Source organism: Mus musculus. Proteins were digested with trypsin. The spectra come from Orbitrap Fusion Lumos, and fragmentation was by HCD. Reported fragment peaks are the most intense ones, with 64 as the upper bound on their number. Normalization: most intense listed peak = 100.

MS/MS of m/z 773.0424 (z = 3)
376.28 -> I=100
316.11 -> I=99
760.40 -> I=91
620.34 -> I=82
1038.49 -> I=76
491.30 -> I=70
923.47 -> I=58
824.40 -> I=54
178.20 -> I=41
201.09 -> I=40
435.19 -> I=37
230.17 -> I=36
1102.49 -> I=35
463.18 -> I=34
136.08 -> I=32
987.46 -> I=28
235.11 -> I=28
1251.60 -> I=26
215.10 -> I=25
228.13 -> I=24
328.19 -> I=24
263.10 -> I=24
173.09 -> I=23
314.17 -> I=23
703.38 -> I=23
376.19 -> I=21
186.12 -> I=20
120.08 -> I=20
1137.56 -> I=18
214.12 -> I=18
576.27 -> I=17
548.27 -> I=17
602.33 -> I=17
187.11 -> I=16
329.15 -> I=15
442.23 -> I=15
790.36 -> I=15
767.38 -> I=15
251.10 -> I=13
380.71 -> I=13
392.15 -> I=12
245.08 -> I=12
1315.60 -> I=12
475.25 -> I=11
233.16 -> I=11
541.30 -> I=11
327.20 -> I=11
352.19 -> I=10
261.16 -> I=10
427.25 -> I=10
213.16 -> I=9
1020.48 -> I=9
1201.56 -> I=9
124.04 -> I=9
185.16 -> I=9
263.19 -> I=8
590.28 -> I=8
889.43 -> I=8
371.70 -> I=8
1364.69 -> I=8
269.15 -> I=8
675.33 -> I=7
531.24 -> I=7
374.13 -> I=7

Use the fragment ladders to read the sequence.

With m/z 773.0424 and charge 3+, the precursor has a neutral mass of 2316.105 Da.

y ladder (C-terminus first), start = water + proton (19.018):
y1 376.28: +357.26 = K(+229.16)
y2 491.30: +115.02 = D
y3 620.34: +129.04 = E
y4 767.38: +147.04 = M(+15.99)
y5 824.40: +57.02 = G
y6 987.46: +163.06 = Y
y7 1102.49: +115.03 = D
y8 1201.56: +99.07 = V
y9 1315.60: +114.04 = N
MH+ minus the last y ion: 1001.51 = a gap, left open

b series, read from the N-terminus, starting from a proton (1.007):
b2 201.09: +200.08 = maybe A + E; order not shown
b3 316.11: +115.02 = D
b4 463.18: +147.07 = F
b5 576.27: +113.09 = L/I
b6 675.33: +99.06 = V
b7 790.36: +115.03 = D
b8 889.43: +99.07 = V

From b 889.43, y 1315.60 and the neutral mass: 113.09 = L/I

These singly charged ions give only part of the sequence: [200.08]DFLVDVLNVDYGM[+15.9949]EDK[+229.1629]. Each L may be isoleucine.

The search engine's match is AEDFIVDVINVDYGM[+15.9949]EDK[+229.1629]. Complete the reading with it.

- AE: calculated 200.080, observed 200.08
Calculated mass 2316.103 Da; observed 2316.105 Da.

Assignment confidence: 0.99
Explained peaks:
376.28,y1
491.30,y2
620.34,y3
767.38,y4
824.40,y5
987.46,y6
1102.49,y7
1201.56,y8
1315.60,y9
201.09,b2
316.11,b3
463.18,b4
576.27,b5
675.33,b6
790.36,b7
889.43,b8
602.33,y3-H2O
703.38,y4-CH4SO
760.40,y5-CH4SO
923.47,y6-CH4SO
1038.49,y7-CH4SO
1137.56,y8-CH4SO
1251.60,y9-CH4SO
1364.69,y10-CH4SO
173.09,a2
435.19,a4
548.27,a5
185.16,internal IV-CO
186.12,internal NV-CO
187.11,internal VD-CO
213.16,internal IV
214.12,internal NV
215.10,internal VD
228.13,internal IN
233.16,internal FI-CO
235.11,internal DF-CO
245.08,internal ED
261.16,internal FI
263.10,internal DF
314.17,internal VDV
327.20,internal VIN
328.19,internal IVD
329.15,internal NVD
374.13,internal EDF-H2O
376.19,internal DFI
392.15,internal EDF
427.25,internal IVDV
442.23,internal DVIN
475.25,internal DFIV
120.08,immonium F
136.08,immonium Y
230.17,cleaved tag